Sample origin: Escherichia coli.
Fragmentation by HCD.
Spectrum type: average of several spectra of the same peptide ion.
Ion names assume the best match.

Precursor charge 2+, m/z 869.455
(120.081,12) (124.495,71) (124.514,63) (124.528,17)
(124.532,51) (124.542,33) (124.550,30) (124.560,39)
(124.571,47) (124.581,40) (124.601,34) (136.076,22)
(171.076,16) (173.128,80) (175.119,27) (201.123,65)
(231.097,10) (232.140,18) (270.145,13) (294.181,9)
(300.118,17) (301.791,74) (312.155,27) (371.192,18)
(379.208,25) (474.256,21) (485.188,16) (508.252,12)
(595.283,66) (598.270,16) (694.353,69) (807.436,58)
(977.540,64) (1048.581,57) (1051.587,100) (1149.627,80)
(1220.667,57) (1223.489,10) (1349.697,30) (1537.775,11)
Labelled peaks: 1149.627 y10, 173.128 a2, 694.353 y6, 595.283 y5, 201.123 b2, 977.540 y8, 807.436 y7, 1048.581 y9, 1220.667 y11, 1349.697 y12, 175.119 y1, 379.208 y3, 232.140 y2, 371.192 b4-H2O, 270.145 b3-H2O, 120.081 F immonium, 508.252 y4, 1537.775 y14, 231.097 int TE
Assignment: SLSTEATAK(+42.01)IVSEFGR (confidence 0.99)
Modifications: acetylation on K9
Protein: Small ribosomal subunit protein uS15 (rpsO, P0ADZ4)
Location: 2-17